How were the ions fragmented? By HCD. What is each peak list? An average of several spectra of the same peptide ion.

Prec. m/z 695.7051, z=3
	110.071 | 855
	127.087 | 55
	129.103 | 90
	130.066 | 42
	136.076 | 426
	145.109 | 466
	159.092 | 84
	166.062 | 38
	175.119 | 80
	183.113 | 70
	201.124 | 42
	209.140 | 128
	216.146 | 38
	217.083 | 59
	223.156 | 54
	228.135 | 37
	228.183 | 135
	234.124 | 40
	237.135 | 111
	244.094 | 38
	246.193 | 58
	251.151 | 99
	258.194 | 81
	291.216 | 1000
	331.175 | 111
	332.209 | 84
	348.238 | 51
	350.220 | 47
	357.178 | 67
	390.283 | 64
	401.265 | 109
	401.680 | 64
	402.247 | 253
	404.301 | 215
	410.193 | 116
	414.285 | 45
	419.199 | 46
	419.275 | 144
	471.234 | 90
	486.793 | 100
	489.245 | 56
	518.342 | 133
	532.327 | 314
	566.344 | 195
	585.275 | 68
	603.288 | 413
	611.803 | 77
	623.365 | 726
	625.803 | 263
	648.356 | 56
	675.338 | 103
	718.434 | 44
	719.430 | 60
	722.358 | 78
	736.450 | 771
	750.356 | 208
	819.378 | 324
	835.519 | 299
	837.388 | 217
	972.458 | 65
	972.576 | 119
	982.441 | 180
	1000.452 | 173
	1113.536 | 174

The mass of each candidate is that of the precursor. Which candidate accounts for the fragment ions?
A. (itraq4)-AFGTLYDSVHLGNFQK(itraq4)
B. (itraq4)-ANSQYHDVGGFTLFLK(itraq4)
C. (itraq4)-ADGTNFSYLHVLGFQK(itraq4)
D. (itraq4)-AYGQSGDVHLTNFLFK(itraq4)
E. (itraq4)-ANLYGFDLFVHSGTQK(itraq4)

C. Per candidate, the matched b and y ions number 4 for A, 3 for B, 18 for C, 2 for D and 3 for E.

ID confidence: very high, 99%
Fragment annotation: 291.216 (y(1)); 419.275 (y(2)); 566.344 (y(3)); 623.365 (y(4)); 736.450 (y(5)); 835.519 (y(6)); 972.576 (y(7)); 486.793 (y(7)^2); 216.146 (b(1)); 331.175 (b(2)); 489.245 (b(4)); 603.288 (b(5)); 750.356 (b(6)); 837.388 (b(7)); 1000.452 (b(8)); 1113.536 (b(9)); 625.803 (b(10)^2); 675.338 (b(11)^2); 401.265 (y(2)-H2O); 402.247 (y(2)-NH3); 719.430 (y(5)-NH3); 471.234 (b(4)-H2O); 585.275 (b(5)-H2O); 819.378 (b(7)-H2O); 982.441 (b(8)-H2O); 722.358 (a(6)); 972.458 (a(8)); 209.140 (internal-HV-CO); 223.156 (internal-LH-CO); 237.135 (internal-HV); 251.151 (internal-LH); 350.220 (internal-LHV); 110.071 (Imm-H); 136.076 (Imm-Y); 145.109 (intact tag)